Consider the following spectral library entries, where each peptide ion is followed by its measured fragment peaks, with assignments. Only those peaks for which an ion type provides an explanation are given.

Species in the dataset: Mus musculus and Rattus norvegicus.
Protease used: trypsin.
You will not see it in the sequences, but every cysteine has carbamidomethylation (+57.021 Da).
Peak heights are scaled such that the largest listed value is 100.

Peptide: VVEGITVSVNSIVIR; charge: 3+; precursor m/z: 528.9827
[102.055,5%] = immonium E;
[159.112,22%] = int(VS-CO);
[171.149,67%] = a2;
[173.128,23%] = int(TV-CO);
[175.119,36%] = y1;
[187.071,9%] = int(EG);
[187.107,10%] = int(VS);
[199.144,41%] = b2;
[201.123,15%] = int(TV);
[202.082,6%] = int(NS);
[213.159,5%] = int(IV);
[214.118,5%] = int(VN);
[229.118,7%] = int(VE);
[254.149,11%] = int(GIT-H2O);
[271.176,8%] = y2-NH3;
[272.159,10%] = int(GIT);
[286.140,12%] = int(VEG);
[288.203,12%] = y2;
[300.155,7%] = int(EGI);
[315.166,6%] = int(NSI);
[371.229,6%] = int(GITV);
[385.205,12%] = b4;
[387.270,52%] = y3;
[399.220,9%] = int(VEGI);
[414.234,5%] = int(VNSI);
[470.295,11%] = a5;
[498.290,9%] = b5;
[500.353,30%] = y4;
[581.327,14%] = b6-H2O;
[587.386,45%] = y5;
[599.336,12%] = b6;
[683.419,6%] = y6-H2O;
[684.406,21%] = y6-NH3;
[701.428,100%] = y6;
[767.425,6%] = b8-H2O;
[783.470,6%] = y7-NH3;
[800.498,16%] = y7;
[869.512,8%] = y8-H2O;
[870.508,14%] = y8-NH3;
[887.527,48%] = y8;
[986.600,10%] = y9;
[1087.636,10%] = y10
Confidence: near certain, 99%

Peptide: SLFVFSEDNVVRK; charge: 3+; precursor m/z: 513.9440
[102.055,3%] = immonium E;
[120.081,86%] = immonium F;
[129.102,9%] = y1-H2O;
[130.086,4%] = y1-NH3;
[147.112,5%] = y1;
[173.128,100%] = a2;
[201.123,27%] = b2;
[207.112,6%] = int(FS-CO);
[219.149,53%] = int(FV-CO);
[235.107,6%] = int(FS);
[247.144,24%] = int(FV);
[303.212,4%] = y2;
[348.191,6%] = b3;
[402.280,4%] = y3;
[430.233,3%] = y7 2+;
[473.749,13%] = y8 2+;
[538.283,3%] = y9-H2O 2+;
[547.283,27%] = y9 2+;
[596.813,10%] = y10 2+;
[615.388,11%] = y5;
[670.352,10%] = y11 2+;
[730.418,12%] = y6;
[859.466,10%] = y7;
[946.493,31%] = y8;
[1076.533,3%] = y9-NH3;
[1093.560,29%] = y9
Confidence: near certain, 99%

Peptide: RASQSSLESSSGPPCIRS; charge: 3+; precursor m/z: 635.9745
[101.071,10%] = immonium Q;
[102.055,34%] = immonium E;
[127.086,17%] = int(GP-CO);
[155.081,10%] = int(GP);
[201.123,8%] = int(SL);
[243.133,9%] = int(LE);
[256.632,7%] = b5-H2O 2+;
[262.150,28%] = y2;
[300.147,14%] = b6-H2O 2+;
[316.662,9%] = y5 2+;
[356.691,15%] = b7-H2O 2+;
[365.188,81%] = y6 2+;
[430.215,14%] = b8 2+;
[443.233,10%] = b4;
[473.732,8%] = b9 2+;
[530.265,12%] = b5;
[599.290,28%] = b6-H2O;
[600.286,9%] = b6-H2O isotope;
[617.298,58%] = b6;
[632.316,67%] = y5;
[729.368,100%] = y6;
[786.390,75%] = y7;
[831.427,14%] = a8;
[859.422,63%] = b8;
[873.421,48%] = y8;
[928.445,14%] = b9-H2O;
[946.454,14%] = b9;
[960.449,20%] = y9;
[1015.481,8%] = b10-H2O;
[1033.488,8%] = b10;
[1047.482,27%] = y10;
[1176.527,9%] = y11;
[1177.541,26%] = b12
Confidence: near certain, 99%